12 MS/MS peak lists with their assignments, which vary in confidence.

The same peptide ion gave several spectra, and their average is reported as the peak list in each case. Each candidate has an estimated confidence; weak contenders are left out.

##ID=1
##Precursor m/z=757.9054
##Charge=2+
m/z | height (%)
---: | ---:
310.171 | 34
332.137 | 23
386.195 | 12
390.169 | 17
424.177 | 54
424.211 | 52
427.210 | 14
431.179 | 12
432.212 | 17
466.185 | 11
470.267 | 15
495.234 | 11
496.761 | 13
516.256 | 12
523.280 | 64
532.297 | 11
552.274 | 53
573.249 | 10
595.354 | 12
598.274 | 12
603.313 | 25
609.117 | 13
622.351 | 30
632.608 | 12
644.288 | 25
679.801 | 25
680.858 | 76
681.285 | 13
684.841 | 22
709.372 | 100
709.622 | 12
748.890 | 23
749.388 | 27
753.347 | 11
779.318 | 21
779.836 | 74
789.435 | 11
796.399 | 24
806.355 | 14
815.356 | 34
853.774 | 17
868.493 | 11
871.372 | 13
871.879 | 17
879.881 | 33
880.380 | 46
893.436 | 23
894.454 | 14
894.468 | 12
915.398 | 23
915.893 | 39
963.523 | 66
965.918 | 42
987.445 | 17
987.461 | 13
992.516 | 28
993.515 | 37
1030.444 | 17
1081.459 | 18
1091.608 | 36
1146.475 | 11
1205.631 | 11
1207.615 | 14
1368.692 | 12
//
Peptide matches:
1. PGPGDKPMIVVNYK: confident, 99%
Fragment annotation:
310.171: y2
424.211: y3
523.280: y4
622.351: y5
963.523: y8
680.858: y12²⁺
709.372: y13²⁺
424.177: b5
552.274: b6
893.436: b9
992.516: b10
496.761: b10²⁺
1091.608: b11
1205.631: b12
603.313: b12²⁺
1368.692: b13
684.841: b13²⁺
748.890: prec-H2O²⁺
749.388: prec-NH3²⁺
470.267: internal-KPMI
894.454: b9 M+1

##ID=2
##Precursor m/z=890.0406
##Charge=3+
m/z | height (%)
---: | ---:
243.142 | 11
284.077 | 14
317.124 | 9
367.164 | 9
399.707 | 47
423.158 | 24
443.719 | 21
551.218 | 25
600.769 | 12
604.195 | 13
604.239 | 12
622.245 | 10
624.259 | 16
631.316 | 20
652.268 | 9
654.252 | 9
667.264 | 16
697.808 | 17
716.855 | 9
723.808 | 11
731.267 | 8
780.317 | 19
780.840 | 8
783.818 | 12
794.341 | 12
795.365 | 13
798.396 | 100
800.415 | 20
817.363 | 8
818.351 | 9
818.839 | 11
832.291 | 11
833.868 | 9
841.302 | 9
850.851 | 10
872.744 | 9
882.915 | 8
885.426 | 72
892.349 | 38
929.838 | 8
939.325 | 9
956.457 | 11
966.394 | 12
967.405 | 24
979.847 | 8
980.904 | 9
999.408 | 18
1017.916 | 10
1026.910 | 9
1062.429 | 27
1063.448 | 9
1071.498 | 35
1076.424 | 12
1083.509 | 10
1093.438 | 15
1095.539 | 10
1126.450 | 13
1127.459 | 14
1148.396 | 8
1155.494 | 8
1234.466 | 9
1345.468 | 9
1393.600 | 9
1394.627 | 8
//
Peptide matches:
1. MYQGAAGPDMAGGM[Oxidation]DQDASPAGGSGAGPK: tentative, 55%
2. MYQGAAGPDM[Oxidation]AGGMDQDASPAGGSGAGPK: doubtful, 35%
The peaks do not settle the modification site.
Fragment annotation (first sequence):
798.396: y10
399.707: y10²⁺
885.426: y11
956.457: y12
1071.498: y13
423.158: b3
551.218: b5
622.245: b6
1093.438: b11
604.239: b6-H2O
1076.424: b11-NH3
317.124: internal-MAGG

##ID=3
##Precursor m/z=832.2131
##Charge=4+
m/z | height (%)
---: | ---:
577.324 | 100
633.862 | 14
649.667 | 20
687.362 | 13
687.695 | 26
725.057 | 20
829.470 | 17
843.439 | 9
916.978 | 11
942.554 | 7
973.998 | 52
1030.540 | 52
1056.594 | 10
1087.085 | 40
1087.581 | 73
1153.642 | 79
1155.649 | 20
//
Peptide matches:
1. LPLNHEILYHLQDVFNLLPNLNVNELIK: fairly confident, 90%
Fragment annotation:
829.470: y7
942.554: y8
1056.594: y9
1153.642: y10
577.324: y10²⁺
633.862: y11²⁺
843.439: b14²⁺
916.978: b15²⁺
973.998: b16²⁺
649.667: b16³⁺
1030.540: b17²⁺
687.362: b17³⁺
1087.085: b18²⁺
725.057: b18³⁺
687.695: b17³⁺ M+1
1087.581: b18²⁺ M+1

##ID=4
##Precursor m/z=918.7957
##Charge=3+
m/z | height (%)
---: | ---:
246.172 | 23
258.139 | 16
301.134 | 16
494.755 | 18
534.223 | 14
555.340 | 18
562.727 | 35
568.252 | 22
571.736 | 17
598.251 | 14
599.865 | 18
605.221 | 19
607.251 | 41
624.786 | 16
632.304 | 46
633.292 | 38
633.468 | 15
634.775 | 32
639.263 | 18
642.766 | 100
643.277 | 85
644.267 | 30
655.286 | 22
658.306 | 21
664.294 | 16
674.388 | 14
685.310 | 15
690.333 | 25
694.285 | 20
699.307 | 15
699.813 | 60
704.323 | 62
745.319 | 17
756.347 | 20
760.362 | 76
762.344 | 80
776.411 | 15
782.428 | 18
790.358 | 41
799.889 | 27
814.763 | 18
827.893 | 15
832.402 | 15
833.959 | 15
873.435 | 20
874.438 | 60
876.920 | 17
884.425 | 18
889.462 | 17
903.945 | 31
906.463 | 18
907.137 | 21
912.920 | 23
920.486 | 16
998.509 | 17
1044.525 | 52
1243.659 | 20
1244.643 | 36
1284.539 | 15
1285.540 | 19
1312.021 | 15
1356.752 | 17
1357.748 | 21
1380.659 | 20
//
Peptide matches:
1. LSHDADADVSMAAIISLGLIGAGTN[Deamidated]NAR: tentative, 55%
2. LSHDADADVSMAAIISLGLIGAGTNN[Deamidated]AR: doubtful, 35%
The peaks do not settle the modification site.
Fragment annotation (first sequence):
633.292: y6
704.323: y7
874.438: y9
1044.525: y11
1244.643: y13
1357.748: y14
639.263: b6
571.736: b11²⁺
607.251: b12²⁺
1284.539: b13
642.766: b13²⁺
699.307: b14²⁺
884.425: b18²⁺
562.727: b11-H2O²⁺
598.251: b12-H2O²⁺
790.358: b16-H2O²⁺
258.139: internal-SLG
643.277: b13²⁺ M+1
1285.540: b13 M+1

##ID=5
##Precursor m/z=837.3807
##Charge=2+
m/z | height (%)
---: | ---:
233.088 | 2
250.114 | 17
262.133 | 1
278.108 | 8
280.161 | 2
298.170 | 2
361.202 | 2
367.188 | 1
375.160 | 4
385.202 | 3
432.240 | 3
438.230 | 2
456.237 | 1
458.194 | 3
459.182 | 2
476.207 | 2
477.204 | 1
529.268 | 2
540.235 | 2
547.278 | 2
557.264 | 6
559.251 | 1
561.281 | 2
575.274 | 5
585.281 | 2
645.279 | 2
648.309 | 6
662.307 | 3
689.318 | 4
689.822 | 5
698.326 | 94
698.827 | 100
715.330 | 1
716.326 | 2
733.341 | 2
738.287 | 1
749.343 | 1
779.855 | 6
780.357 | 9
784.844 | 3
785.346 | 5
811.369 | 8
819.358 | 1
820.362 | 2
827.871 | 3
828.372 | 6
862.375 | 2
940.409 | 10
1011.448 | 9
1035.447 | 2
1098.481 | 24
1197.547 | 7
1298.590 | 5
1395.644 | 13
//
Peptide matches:
1. N[Deamidated]YPTVSAEYSEAVDK: confident, 99%
Fragment annotation:
262.133: y2
361.202: y3
432.240: y4
561.281: y5
648.309: y6
811.369: y7
940.409: y8
1011.448: y9
1098.481: y10
1197.547: y11
1298.590: y12
1395.644: y13
698.326: y13²⁺
779.855: y14²⁺
689.318: y13-H2O²⁺
459.182: b4-H2O
645.279: b6-H2O
828.372: prec-H2O²⁺
280.161: internal-PTV-H2O
298.170: internal-PTV
385.202: internal-PTVS
456.237: internal-PTVSA
585.281: internal-PTVSAE
689.822: y13-H2O²⁺ M+1
698.827: y13²⁺ M+1
780.357: y14²⁺ M+1

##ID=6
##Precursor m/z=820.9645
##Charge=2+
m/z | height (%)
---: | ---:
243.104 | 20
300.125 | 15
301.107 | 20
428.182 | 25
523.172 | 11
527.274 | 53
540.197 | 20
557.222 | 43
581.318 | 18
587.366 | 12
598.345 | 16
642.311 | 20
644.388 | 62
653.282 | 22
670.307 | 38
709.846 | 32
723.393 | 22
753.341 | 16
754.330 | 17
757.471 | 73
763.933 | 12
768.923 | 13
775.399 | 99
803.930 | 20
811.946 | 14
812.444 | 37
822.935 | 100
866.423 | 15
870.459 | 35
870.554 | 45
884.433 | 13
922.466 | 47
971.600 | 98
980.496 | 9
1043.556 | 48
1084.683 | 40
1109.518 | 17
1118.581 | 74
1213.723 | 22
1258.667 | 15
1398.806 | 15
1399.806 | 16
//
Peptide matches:
1. NQGQEITILGDLVLK: confident, 99%
Fragment annotation:
587.366: y5
644.388: y6
757.471: y7
870.554: y8
971.600: y9
1084.683: y10
1213.723: y11
1398.806: y13
763.933: y14²⁺
243.104: b2
300.125: b3
428.182: b4
557.222: b5
670.307: b6
884.433: b8
540.197: b5-NH3
653.282: b6-NH3
753.341: b7-H2O
754.330: b7-NH3
866.423: b8-H2O
980.496: b9-NH3
642.311: a6
811.946: prec-H2O²⁺
812.444: prec-NH3²⁺
1399.806: y13 M+1

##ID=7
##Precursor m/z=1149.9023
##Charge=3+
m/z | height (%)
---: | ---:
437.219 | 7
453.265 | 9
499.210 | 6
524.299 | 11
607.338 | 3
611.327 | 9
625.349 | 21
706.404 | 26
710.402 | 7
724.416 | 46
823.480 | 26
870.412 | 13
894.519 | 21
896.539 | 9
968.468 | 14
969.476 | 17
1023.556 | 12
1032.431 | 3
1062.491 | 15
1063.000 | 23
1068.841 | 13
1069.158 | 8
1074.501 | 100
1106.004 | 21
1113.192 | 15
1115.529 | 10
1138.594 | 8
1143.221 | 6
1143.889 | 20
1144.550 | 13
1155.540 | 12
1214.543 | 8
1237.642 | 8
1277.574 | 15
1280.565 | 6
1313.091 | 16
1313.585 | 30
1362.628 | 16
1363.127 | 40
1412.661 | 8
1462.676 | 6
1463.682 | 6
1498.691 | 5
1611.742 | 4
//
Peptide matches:
1. LLPEATVVAEDVSGMPVLC[Carbamidomethyl]RPVDEGGVGFDYR: fairly confident, 90%
Fragment annotation:
870.412: y8
968.468: y17²⁺
1062.491: y19²⁺
1106.004: y20²⁺
1155.540: y21²⁺
1277.574: y23²⁺
1313.091: y24²⁺
1362.628: y25²⁺
1462.676: y27²⁺
1074.501: y30³⁺
453.265: b4
524.299: b5
625.349: b6
724.416: b7
823.480: b8
894.519: b9
1023.556: b10
1138.594: b11
1237.642: b12
607.338: b6-H2O
706.404: b7-H2O
1143.889: prec-H2O³⁺
1063.000: y19²⁺ M+1
1313.585: y24²⁺ M+1
1363.127: y25²⁺ M+1

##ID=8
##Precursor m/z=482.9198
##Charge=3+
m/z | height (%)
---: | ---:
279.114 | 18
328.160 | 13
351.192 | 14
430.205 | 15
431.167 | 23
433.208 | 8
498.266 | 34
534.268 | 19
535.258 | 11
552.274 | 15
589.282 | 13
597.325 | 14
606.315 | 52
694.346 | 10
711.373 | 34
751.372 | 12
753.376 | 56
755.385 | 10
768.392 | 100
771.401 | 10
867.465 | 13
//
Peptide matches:
1. MFTSIVGNVFGFK: confident, 99%
Fragment annotation:
351.192: y3
498.266: y4
597.325: y5
711.373: y6
768.392: y7
867.465: y8
279.114: b2
694.346: y6-NH3
751.372: y7-NH3

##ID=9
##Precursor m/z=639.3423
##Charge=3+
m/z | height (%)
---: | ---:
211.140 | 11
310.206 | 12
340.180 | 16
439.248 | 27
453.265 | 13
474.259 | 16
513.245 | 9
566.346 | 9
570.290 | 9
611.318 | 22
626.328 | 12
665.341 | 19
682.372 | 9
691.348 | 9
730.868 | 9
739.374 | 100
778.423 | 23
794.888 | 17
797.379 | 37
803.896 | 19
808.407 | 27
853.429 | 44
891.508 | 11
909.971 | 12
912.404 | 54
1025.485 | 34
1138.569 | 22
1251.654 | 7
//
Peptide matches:
1. PIVEPEILLDGEHGIER: confident, 99%
Fragment annotation:
474.259: y4
611.318: y5
797.379: y7
912.404: y8
1025.485: y9
513.245: y9²⁺
1138.569: y10
1251.654: y11
626.328: y11²⁺
739.374: y13²⁺
803.896: y14²⁺
853.429: y15²⁺
909.971: y16²⁺
211.140: b2
310.206: b3
439.248: b4
665.341: b6
778.423: b7
891.508: b8
730.868: y13-NH3²⁺
794.888: y14-H2O²⁺
340.180: internal-PEI
453.265: internal-PEIL
566.346: internal-PEILL

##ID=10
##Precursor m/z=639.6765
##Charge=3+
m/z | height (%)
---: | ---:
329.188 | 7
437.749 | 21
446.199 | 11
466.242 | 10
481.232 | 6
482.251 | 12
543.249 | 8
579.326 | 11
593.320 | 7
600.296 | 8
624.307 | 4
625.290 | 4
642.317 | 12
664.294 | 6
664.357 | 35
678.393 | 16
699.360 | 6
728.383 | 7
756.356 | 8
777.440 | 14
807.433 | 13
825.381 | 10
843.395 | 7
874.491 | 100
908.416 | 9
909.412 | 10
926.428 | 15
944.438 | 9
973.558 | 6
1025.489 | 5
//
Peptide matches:
1. MISNPVNSTVPIAAEVFK: confident, 99%
Fragment annotation:
593.320: y5
664.357: y6
777.440: y7
874.491: y8
437.749: y8²⁺
973.558: y9
446.199: b4
543.249: b5
642.317: b6
756.356: b7
843.395: b8
944.438: b9
624.307: b6-H2O
625.290: b6-NH3
825.381: b8-H2O
926.428: b9-H2O
1025.489: b10-H2O
482.251: internal-PIAAE

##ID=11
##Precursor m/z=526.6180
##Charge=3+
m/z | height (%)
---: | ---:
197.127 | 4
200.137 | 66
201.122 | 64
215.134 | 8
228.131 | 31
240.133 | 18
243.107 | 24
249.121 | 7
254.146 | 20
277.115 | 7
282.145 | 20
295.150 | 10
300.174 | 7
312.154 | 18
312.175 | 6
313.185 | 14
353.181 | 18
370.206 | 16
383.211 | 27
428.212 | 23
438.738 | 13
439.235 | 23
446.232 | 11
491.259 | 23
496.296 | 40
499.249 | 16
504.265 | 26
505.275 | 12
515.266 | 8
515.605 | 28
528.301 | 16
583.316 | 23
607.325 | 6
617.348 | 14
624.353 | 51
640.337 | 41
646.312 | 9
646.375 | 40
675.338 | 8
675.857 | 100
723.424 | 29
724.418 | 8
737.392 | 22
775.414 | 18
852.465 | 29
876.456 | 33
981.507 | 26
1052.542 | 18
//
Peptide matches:
1. NLANLAEEVQIAHR: confident, 99%
Fragment annotation:
312.175: y2
383.211: y3
496.296: y4
624.353: y5
723.424: y6
852.465: y7
981.507: y8
491.259: y8²⁺
1052.542: y9
583.316: y10²⁺
640.337: y11²⁺
675.857: y12²⁺
228.131: b2
295.150: y2-NH3
607.325: y5-NH3
282.145: b3-NH3
200.137: a2
313.185: internal-QIA
370.206: internal-ANLA
428.212: internal-NLAE
724.418: y6 M+1

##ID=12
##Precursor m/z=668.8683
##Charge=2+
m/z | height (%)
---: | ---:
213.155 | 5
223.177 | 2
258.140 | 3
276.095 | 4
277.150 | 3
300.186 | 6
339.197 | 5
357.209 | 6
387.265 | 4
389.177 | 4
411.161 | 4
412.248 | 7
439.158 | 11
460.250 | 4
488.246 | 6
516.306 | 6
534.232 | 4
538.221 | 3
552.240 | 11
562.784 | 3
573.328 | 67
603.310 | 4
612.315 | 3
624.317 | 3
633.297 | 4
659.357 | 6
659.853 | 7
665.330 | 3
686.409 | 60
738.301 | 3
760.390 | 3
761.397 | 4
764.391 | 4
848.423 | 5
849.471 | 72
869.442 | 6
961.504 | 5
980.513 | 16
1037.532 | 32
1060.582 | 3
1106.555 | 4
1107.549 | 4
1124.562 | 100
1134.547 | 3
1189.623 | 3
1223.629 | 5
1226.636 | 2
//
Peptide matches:
1. LVSGMYLGEIVR: confident, 99%
Fragment annotation:
387.265: y3
516.306: y4
573.328: y5
686.409: y6
849.471: y7
980.513: y8
1037.532: y9
1124.562: y10
562.784: y10²⁺
1223.629: y11
612.315: y11²⁺
213.155: b2
300.186: b3
357.209: b4
488.246: b5
764.391: b7
1106.555: y10-H2O
603.310: y11-H2O²⁺
339.197: b4-H2O
633.297: b6-H2O
460.250: a5
659.853: prec-H2O²⁺
276.095: internal-SGM
277.150: internal-YL
439.158: internal-SGMY
1107.549: y10-H2O M+1

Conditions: The sample comes from Zea mays. For these spectra the fragmentation method was CID.